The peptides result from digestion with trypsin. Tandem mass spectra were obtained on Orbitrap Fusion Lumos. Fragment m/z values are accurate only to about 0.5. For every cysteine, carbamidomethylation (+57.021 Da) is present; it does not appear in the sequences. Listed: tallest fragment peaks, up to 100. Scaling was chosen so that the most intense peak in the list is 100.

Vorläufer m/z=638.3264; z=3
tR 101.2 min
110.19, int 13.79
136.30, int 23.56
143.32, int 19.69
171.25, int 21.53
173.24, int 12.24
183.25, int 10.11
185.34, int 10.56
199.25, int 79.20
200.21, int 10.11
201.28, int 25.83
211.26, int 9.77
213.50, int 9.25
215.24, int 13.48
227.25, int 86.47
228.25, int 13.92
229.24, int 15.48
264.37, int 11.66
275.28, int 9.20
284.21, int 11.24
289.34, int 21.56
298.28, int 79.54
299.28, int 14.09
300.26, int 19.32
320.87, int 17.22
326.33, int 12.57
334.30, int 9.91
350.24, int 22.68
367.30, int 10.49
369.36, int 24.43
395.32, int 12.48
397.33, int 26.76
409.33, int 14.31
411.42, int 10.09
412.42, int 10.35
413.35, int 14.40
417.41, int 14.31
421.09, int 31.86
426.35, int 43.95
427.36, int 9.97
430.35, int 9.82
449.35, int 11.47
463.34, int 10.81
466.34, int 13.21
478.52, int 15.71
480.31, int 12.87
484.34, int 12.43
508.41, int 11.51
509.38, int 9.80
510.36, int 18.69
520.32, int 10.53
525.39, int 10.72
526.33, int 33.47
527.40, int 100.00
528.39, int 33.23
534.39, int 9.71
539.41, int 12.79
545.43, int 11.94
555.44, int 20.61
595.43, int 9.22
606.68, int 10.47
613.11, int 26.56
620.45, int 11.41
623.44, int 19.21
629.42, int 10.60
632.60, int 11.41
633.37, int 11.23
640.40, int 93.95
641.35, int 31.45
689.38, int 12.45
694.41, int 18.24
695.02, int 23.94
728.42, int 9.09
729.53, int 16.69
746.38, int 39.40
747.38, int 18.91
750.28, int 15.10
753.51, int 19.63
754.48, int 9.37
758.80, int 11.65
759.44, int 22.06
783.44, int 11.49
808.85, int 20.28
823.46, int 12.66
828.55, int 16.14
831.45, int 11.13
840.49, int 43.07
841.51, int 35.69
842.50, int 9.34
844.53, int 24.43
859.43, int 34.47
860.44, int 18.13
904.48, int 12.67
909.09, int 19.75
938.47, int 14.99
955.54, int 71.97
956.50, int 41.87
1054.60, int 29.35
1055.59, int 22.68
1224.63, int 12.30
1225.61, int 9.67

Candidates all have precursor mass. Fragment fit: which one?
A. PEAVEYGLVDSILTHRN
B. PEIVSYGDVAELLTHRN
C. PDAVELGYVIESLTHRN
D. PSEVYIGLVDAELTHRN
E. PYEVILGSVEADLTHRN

Choose A, PEAVEYGLVDSILTHRN. b and y ions matched to peaks: 25 for A, 15 for B, 9 for C, 19 for D and 12 for E.

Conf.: 0.90
Marked peaks: 527.40 (y4+) | 640.40 (y5+) | 227.25 (b2+) | 298.28 (b3+) | 199.25 (a2+) | 955.54 (y8+) | 426.35 (y3+) | 840.49 (y7+) | 956.50 (y8+ iso1) | 746.38 (b7+) | 859.43 (b8+) | 526.33 (b5+) | 528.39 (y4+ iso1) | 421.09 (y7++ or b8-H2O++) | 641.35 (y5+ iso1) | 1054.60 (y9+) | 397.33 (b4+) | 613.11 (y11++) | 289.34 (y2+) | 753.51 (y6+) | 747.38 (b7+ iso1) | 860.44 (b8+ iso1) | 320.87 (y5++) | 478.52 (y8++) | 110.19 (imm. H) | 823.46 (y7-NH3+) | 689.38 (b6+) | 1224.63 (y11+) | 632.60 (prec-H2O+++) | 427.36 (y3+ iso1) | 430.35 (b8++) | 1225.61 (y11+ iso1) | 754.48 (y6+ iso1) | 728.42 (b7-H2O+)